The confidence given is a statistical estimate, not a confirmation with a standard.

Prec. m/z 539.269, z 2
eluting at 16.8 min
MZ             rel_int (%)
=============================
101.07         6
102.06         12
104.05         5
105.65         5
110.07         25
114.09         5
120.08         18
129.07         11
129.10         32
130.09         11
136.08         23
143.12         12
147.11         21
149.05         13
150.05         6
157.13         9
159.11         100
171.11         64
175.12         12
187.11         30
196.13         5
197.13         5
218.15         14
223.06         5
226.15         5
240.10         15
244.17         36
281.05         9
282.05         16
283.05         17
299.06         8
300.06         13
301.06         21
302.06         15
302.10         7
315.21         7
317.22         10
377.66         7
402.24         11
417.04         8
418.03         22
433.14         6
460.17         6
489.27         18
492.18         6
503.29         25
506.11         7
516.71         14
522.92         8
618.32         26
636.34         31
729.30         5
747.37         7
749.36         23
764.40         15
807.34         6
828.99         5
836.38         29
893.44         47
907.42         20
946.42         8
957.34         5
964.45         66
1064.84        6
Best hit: IGASMDGEVAK
Match confidence: 99%
Molecular formula: C44H76N12O17S
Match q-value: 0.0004
Identified fragments:
ion	m/z
y1	147.11
y2	218.15
y3	317.22
y5	503.29
y6	618.32
y7	749.36
y8	836.38
y9	907.42
y10	964.45
b2	171.11
y1-H2O	129.10
y1-NH3	130.09
y10-H2O	946.42
a2	143.12
internal-DGE	302.10
internal-MDGE	433.14
imm E	102.06
imm M	104.05

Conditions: The sample is from Saccharomyces cerevisiae. Experimental condition: material: mitochondria; genotype: wild type; method: Orbitrap Exploris 480, DDA positive mode. Proteolytic enzyme: trypsin. The spectra were recorded with HCD fragmentation.